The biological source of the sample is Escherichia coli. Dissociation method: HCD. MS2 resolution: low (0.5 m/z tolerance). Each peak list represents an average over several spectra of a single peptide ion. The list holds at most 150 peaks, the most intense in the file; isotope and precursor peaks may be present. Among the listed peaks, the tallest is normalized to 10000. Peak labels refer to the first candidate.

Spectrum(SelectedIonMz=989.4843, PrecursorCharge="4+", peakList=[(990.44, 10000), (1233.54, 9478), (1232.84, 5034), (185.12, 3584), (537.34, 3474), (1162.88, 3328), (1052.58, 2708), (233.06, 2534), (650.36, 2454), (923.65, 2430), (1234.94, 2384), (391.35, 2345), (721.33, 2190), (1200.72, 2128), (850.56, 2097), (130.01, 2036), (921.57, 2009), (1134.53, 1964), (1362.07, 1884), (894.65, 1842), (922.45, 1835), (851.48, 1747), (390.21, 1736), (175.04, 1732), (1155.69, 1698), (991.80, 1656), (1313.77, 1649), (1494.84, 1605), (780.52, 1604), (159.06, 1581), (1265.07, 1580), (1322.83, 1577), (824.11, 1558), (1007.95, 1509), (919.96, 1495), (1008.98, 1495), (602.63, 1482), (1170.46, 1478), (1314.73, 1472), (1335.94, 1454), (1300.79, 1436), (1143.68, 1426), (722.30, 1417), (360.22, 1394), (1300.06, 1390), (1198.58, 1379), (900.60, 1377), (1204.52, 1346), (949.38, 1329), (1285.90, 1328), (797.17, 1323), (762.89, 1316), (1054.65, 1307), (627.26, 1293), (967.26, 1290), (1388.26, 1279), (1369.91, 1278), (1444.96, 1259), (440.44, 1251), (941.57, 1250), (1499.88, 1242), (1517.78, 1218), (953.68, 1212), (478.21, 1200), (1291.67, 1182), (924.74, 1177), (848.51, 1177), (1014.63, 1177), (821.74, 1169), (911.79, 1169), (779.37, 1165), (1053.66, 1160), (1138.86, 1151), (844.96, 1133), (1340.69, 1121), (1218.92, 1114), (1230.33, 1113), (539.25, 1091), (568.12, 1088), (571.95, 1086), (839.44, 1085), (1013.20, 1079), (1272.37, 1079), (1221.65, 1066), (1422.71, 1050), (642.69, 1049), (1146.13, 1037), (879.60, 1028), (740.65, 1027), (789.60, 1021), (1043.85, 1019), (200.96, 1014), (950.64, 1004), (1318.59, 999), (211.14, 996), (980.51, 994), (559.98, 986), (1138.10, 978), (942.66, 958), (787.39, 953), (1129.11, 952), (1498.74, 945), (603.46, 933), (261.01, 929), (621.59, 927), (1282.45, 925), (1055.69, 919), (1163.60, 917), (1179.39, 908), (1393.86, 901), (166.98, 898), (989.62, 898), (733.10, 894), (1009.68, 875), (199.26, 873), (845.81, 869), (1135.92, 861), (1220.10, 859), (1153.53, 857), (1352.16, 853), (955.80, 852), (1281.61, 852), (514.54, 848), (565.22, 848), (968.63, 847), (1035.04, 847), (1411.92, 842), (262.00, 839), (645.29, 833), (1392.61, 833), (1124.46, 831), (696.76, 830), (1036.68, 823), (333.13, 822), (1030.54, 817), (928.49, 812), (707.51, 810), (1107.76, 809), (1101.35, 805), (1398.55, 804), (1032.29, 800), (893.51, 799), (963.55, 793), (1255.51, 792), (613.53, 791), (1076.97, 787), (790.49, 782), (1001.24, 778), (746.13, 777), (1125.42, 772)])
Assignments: 333.13 is y3; 390.21 is y4; 537.34 is y5; 650.36 is y6; 721.33 is y7; 850.56 is y8; 921.57 is y9; 1052.58 is y10; 1153.53 is y11; 844.96 is b16++; 1517.78 is b27++; 1318.59 is b12-H2O; 159.06 is immonium W; 1053.66 is y10 isotope
Putative peptide: EMPLGEALEQHTGVPVYIQHDISAWTMAEALFGASR
Confidence in the match: high
Molecular formula: C176H268N46O54S2 | Monoisotopic mass: 3953.9080 Da | Matched intensity: 12% | Bond coverage: 10 of 35 | Organism: Escherichia coli